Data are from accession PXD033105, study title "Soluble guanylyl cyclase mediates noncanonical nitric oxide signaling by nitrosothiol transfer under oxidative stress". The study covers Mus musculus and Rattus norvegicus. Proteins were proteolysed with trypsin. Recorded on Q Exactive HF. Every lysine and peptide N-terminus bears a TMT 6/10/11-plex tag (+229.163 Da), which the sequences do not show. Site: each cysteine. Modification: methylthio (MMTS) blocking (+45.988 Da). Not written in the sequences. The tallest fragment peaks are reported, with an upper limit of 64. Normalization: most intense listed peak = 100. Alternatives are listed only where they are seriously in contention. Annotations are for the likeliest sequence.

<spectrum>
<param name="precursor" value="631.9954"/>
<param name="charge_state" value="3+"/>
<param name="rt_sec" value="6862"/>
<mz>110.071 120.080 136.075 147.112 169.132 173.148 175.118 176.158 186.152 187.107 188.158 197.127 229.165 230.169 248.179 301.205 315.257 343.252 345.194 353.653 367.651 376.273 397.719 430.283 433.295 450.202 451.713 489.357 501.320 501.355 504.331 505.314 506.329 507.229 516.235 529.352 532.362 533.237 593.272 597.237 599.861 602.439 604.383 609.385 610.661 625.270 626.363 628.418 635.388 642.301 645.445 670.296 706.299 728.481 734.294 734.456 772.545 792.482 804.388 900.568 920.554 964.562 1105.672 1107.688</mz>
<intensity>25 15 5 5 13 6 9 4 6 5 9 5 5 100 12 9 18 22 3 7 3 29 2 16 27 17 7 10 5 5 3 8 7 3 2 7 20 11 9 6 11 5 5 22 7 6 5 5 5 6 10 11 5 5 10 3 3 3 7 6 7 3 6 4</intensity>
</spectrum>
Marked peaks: 376.273 -> y1+ +K, 433.295 -> y2+ +G, 532.362 -> y3+ +V, 645.445 -> y4+ +L, 792.482 -> y5+ +M(ox), 964.562 -> y7+ +TA, 301.205 -> b1+ +A, 450.202 -> b2+ +C, 597.237 -> b3+ +M(ox), 734.294 -> b4+ +H, 367.651 -> b4++, 516.235 -> b7++ +PVT, 625.270 -> b9++ +AM(ox), 628.418 -> y4-NH3+, 728.481 -> y5-CH4SO+, 900.568 -> y7-CH4SO+, 533.237 -> b3-CH4SO+, 670.296 -> b4-CH4SO+, 507.229 -> b7-H2O++, 706.299 -> a4+, 610.661 -> p-CH4SO+++, 110.071 -> imm H, 230.169 -> intact tag
Putative peptide: ACM(ox)HPVTAM(ox)LVGK [high]
Modifications: oxidation on M3 and oxidation on M9
Monoisotopic mass: 1892.9750 Da
Error: -5.6 ppm
Cleavages seen: 11 of 12
Source protein: Leukotriene A-4 hydrolase (Lta4h, P30349)
Neutral mass: 1892.964 Da
Order taken from the database: P5-V6